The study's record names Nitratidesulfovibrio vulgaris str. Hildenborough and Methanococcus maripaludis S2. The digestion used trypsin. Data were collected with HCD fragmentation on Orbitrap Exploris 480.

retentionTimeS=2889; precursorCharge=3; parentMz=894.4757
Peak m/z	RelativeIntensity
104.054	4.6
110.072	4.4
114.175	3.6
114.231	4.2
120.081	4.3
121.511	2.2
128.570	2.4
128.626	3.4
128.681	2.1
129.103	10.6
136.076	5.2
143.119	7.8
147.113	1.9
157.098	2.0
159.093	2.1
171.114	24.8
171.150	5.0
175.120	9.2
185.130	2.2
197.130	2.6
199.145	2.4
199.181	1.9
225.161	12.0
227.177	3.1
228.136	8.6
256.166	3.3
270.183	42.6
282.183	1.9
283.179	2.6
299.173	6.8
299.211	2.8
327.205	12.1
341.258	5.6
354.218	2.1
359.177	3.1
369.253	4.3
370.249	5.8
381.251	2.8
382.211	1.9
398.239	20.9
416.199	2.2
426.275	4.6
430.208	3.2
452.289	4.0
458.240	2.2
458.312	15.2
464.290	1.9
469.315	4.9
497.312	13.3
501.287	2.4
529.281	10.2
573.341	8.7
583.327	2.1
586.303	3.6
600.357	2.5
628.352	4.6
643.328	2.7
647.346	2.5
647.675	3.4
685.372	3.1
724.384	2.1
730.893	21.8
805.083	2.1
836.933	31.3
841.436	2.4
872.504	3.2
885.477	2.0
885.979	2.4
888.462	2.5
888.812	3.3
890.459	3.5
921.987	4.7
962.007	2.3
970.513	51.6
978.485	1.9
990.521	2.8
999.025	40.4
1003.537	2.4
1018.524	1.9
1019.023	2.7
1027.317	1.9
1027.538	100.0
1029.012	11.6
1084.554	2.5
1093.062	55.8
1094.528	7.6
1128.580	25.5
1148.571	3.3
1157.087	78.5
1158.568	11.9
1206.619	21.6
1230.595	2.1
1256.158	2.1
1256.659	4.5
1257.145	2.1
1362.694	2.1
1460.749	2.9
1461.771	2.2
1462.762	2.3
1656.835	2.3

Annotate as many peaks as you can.
175.120 (y_1), 458.312 (y_4), 573.341 (y_5), 730.893 (y_13++), 836.933 (y_15++), 921.987 (y_17++), 970.513 (y_18++), 999.025 (y_19++), 1027.538 (y_20++), 1093.062 (y_21++), 1128.580 (y_22++), 1157.087 (y_23++), 1206.619 (y_24++), 1256.158 (y_25++), 171.114 (b_2), 270.183 (b_3), 369.253 (b_4), 426.275 (b_5), 497.312 (b_6), 628.352 (b_7), 685.372 (b_8), 962.007 (y_18-NH3++), 990.521 (y_19-NH3++), 1018.524 (y_20-H2O++), 1019.023 (y_20-NH3++), 1084.554 (y_21-NH3++), 1148.571 (y_23-NH3++), 724.384 (b_9-H2O), 143.119 (a_2), 341.258 (a_4), 469.315 (a_6), 600.357 (a_7), 888.462 (precursor-H2O+++), 129.103 (internal VG-CO), 157.098 (internal VG), 171.150 (internal VV-CO), 185.130 (internal AL), 199.145 (internal VV), 199.181 (internal LL-CO), 227.177 (internal LL), 228.136 (internal VGA), 256.166 (internal VVG), 327.205 (internal AVVG), 359.177 (internal VGAM), 104.054 (imm M), 1256.659 (y_25++ isotope)

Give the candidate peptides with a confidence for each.
  VAVVGAMGGPGLPDMMALLGRDDVLAR (prob. 99%)

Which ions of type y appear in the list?
y1, y4, y5, y13, y15, y17, y18, y19, y20, y21, y22, y23, y24 and y25.